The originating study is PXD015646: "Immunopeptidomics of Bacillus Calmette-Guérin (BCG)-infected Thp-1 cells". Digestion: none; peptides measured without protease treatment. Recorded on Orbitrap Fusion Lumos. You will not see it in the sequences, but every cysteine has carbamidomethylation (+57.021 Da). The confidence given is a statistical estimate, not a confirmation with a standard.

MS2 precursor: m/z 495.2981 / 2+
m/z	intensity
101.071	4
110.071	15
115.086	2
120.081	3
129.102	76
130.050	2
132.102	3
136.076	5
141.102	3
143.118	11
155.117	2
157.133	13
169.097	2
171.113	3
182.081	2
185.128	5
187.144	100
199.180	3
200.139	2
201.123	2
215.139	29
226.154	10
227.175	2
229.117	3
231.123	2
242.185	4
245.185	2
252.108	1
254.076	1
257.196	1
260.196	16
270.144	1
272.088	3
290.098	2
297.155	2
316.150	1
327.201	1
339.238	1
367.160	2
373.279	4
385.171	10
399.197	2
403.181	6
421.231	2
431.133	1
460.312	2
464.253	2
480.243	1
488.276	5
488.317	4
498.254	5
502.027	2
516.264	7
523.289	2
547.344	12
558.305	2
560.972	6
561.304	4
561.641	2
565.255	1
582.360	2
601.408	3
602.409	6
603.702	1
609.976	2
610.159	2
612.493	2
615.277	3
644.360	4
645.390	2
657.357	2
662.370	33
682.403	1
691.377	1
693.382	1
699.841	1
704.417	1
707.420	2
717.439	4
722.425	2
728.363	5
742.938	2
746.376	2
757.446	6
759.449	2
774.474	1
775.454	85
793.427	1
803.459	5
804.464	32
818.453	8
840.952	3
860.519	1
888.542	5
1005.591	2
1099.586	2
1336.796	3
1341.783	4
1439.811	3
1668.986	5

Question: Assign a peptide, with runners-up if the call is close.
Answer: TLLDSSLKL 0.99

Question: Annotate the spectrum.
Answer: y1 132.102 | a2 187.144 | internal-LL-CO 199.180 | internal-SL 201.123 | b2 215.139 | internal-LL 227.175 | internal-LD 229.117 | y2-H2O 242.185 | y2 260.196 | internal-DSS-H2O 272.088 | internal-DSS 290.098 | internal-LDS 316.150 | y3 373.279 | internal-LDSS 403.181 | y4 460.312 | y5 547.344 | y6-H2O 644.360 | y6 662.370 | y7-H2O 757.446 | y7 775.454 | y8 888.542

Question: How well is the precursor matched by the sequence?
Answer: The m/z should be 495.2975 in theory, so the error is +1.2 ppm.

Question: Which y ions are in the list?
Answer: y1, y2, y3, y4, y5, y6, y7 and y8.

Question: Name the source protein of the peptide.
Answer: Protein furry homolog (FRY, Q5TBA9, Homo sapiens), residues 680 to 688.